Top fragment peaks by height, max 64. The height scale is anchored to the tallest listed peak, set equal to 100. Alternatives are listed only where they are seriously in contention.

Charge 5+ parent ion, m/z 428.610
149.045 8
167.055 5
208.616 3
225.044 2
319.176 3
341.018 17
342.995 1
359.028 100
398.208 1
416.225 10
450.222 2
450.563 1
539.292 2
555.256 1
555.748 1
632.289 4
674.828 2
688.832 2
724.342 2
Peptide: TNTKESSSHHPGIAEFPSRG (prob. 90%)
Mods: none | Molecular formula: C90H139N29O32 | Intensity explained: 16% | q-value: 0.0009 | Source protein: Fibrinogen alpha chain (FGA, P02671) | Location: 555-574 | Taxon: Homo sapiens | Neutral mass: 2138.014 Da | Residues whose order the peaks leave open: T1-H10, P11-G12, A14-F16, S18-G20
Peak annotations: y4+ at 416.225, b12++ at 632.289, y4++ at 208.616, y3+ at 319.176, b13++ at 688.832, y4-H2O+ at 398.208, b10++ at 555.256, b10++ isotope at 555.748

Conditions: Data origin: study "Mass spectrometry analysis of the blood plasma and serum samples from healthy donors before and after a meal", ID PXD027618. The sample derives from Homo sapiens. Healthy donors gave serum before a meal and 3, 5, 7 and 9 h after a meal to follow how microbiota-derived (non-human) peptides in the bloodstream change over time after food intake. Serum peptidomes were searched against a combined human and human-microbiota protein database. Sample details: material: blood serum; clinical group: healthy; extract: endogenous peptides (below 10 kDa ultrafiltrate, C18 desalted). Which protease was used? None; the peptides were measured undigested. Spectra from Q Exactive HF.